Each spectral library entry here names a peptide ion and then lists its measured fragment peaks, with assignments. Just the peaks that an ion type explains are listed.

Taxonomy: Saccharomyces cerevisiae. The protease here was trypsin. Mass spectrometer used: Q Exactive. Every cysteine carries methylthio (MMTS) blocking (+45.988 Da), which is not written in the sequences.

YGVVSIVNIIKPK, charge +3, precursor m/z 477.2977
129.102: I = 40 "y1-H2O"
136.075: I = 100 "Y immonium"
147.112: I = 14 "y1"
157.097: I = 9 "GV internal"
173.128: I = 35 "SI-CO internal"
200.138: I = 9 "NI-CO internal"
201.122: I = 13 "SI internal"
221.091: I = 29 "b2"
228.133: I = 11 "NI internal"
244.165: I = 44 "y2"
300.190: I = 8 "VSI internal"
320.158: I = 10 "b3"
341.218: I = 10 "NII internal"
372.261: I = 11 "y3"
419.226: I = 8 "b4"
485.342: I = 15 "y4"
712.468: I = 39 "y6"
811.535: I = 28 "y7"
1011.644: I = 12 "y9"
How sure: confident

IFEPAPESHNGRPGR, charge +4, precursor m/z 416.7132
120.081: I = 100 "F immonium"
158.092: I = 9 "y1-NH3"
175.119: I = 35 "y1"
233.165: I = 35 "a2"
261.160: I = 16 "b2"
329.193: I = 5 "y3"
369.520: I = 15 "y10+++"
440.725: I = 26 "y8++"
496.739: I = 4 "y9-NH3++"
505.252: I = 12 "y9++"
545.267: I = 5 "y10-NH3++"
553.775: I = 61 "y10++"
589.294: I = 21 "y11++"
637.825: I = 17 "y12++"
How sure: confident

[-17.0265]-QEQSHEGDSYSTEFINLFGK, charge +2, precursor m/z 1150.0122
186.123: I = 10 "y2-H2O"
204.133: I = 54 "y2"
228.133: I = 12 "IN internal"
241.080: I = 7 "b2"
341.218: I = 6 "INL internal"
351.201: I = 100 "y3"
375.202: I = 11 "FIN internal"
464.285: I = 45 "y4"
561.302: I = 12 "y5-NH3"
565.234: I = 42 "a5"
575.219: I = 31 "b5-H2O"
578.327: I = 90 "y5"
593.227: I = 60 "b5"
691.409: I = 11 "y6"
694.273: I = 8 "a6"
722.270: I = 84 "b6"
838.481: I = 12 "y7"
894.319: I = 69 "b8"
963.349: I = 10 "b9-H2O"
981.345: I = 11 "b9"
1126.407: I = 22 "b10-H2O"
1144.412: I = 22 "b10"
1155.611: I = 27 "y10"
1231.449: I = 13 "b11"
1314.479: I = 19 "b12-H2O"
1405.689: I = 24 "y12"
1443.517: I = 13 "b13-H2O"
1461.526: I = 50 "b13"
1577.748: I = 38 "y14"
1608.608: I = 59 "b14"
1706.781: I = 12 "y15"
1721.686: I = 43 "b15"
1835.741: I = 36 "b16"
1948.827: I = 9 "b17"
How sure: confident

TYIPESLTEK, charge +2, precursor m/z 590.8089
84.045: I = 16 "E-H2O immonium"
84.081: I = 33 "K-NH3 immonium"
86.097: I = 89 "L/I immonium"
102.055: I = 6 "E immonium"
129.102: I = 37 "y1-H2O"
130.086: I = 9 "y1-NH3"
136.075: I = 90 "Y immonium"
147.112: I = 19 "y1"
173.128: I = 9 "SL-CO internal"
201.123: I = 6 "SL internal"
237.123: I = 100 "a2"
258.143: I = 6 "y2-H2O"
265.118: I = 90 "b2"
377.202: I = 7 "y3"
577.314: I = 7 "y5"
803.412: I = 78 "y7"
916.491: I = 22 "y8"
How sure: confident

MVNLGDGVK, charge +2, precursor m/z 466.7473
72.082: I = 30 "V immonium"
84.081: I = 29 "K-NH3 immonium"
86.097: I = 85 "L/I immonium"
87.056: I = 4 "N immonium"
88.040: I = 4 "D immonium"
104.053: I = 76 "M immonium"
129.102: I = 40 "y1-H2O"
130.086: I = 12 "y1-NH3"
147.113: I = 25 "y1"
200.139: I = 5 "NL-CO internal"
203.121: I = 100 "a2"
228.133: I = 4 "NL internal"
231.116: I = 20 "b2"
303.203: I = 18 "y3"
345.159: I = 9 "b3"
418.228: I = 3 "y4"
475.249: I = 23 "y5"
588.335: I = 27 "y6"
685.347: I = 5 "y7-NH3"
702.380: I = 47 "y7"
801.442: I = 14 "y8"
How sure: confident